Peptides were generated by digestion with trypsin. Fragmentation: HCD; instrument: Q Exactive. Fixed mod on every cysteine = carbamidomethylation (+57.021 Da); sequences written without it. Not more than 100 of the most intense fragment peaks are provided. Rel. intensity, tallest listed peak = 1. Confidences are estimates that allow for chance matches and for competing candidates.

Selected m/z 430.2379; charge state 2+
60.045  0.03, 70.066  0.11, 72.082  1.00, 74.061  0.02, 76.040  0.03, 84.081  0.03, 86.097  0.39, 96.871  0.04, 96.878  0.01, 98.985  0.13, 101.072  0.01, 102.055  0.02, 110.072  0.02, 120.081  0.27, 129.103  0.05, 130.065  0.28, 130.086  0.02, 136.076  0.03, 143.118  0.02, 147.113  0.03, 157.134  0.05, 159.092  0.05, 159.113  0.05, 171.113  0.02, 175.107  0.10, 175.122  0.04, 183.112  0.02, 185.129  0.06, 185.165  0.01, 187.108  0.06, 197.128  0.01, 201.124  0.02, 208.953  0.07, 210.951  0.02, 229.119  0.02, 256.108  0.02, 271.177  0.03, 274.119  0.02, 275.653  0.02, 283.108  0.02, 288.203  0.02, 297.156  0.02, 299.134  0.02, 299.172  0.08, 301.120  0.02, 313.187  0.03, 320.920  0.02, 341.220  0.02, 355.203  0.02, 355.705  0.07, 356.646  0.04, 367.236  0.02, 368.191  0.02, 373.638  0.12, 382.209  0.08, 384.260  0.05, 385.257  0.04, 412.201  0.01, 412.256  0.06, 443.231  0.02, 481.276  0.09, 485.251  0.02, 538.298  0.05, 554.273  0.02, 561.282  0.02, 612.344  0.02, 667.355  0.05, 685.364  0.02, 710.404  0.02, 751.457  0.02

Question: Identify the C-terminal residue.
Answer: Glycine (G).

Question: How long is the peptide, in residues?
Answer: It has 9 residues.

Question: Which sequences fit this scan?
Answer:
1. IAAGVWSVG - very strong

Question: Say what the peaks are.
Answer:
  72.082 imm(V)
  86.097 imm(L/I)
  175.107 y2
  299.172 AAGV internal
  185.129 b2
  412.256 b5
  187.108 SV internal
  159.113 SV-CO internal
  159.092 imm(W)
  384.260 a5
  157.134 a2
  667.355 b7-H2O
  313.187 b4
  60.045 imm(S)
  76.040 y1
  685.364 b7
  274.119 WS internal
  256.108 WS-H2O internal